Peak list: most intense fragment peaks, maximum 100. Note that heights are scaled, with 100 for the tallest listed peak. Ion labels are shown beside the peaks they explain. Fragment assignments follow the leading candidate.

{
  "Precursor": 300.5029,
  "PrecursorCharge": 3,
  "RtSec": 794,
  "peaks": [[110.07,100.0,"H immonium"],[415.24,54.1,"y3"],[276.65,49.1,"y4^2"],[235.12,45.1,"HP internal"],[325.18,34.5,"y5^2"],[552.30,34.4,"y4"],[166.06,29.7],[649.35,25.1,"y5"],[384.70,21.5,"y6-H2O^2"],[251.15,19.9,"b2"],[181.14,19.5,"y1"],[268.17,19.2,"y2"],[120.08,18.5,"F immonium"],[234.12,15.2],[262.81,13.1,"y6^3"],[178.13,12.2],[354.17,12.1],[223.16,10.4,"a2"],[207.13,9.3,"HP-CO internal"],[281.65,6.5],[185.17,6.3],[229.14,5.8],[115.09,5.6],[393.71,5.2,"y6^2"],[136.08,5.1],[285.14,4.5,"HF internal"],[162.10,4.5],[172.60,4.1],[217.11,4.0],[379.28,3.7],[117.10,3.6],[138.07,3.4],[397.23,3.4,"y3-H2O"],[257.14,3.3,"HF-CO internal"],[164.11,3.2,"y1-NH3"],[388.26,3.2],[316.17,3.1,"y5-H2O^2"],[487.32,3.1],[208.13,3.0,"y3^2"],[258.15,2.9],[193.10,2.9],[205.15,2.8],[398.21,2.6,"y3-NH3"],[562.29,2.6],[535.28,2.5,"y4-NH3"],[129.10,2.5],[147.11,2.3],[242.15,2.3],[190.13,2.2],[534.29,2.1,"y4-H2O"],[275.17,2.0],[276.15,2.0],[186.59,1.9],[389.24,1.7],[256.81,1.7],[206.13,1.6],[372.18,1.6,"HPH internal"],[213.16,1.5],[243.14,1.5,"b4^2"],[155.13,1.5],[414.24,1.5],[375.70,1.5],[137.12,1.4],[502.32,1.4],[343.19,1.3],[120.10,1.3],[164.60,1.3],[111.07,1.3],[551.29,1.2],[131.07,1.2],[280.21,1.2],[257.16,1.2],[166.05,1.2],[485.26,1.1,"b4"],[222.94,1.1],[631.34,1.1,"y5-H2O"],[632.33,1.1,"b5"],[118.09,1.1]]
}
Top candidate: LHPHFSR[+6.0201] - confident
Molecular formula: C35[13C]6H60N14O9; Precursor mass error: -0.0 ppm; Matched intensity: 74%; Bond coverage: 6 of 6; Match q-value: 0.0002; Residues the ladder does not order: none

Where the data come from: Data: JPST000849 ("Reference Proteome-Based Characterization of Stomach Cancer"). Species sampled: Homo sapiens. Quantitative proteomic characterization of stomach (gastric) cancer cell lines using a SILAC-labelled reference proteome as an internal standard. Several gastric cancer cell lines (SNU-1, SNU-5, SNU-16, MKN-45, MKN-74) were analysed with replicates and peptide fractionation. Recorded for this sample: strain: SNU-16; material: cells; health: stomach cancer; fraction: fraction 6. The digest was prepared with trypsin. Fragmentation by HCD; spectra measured on Q Exactive.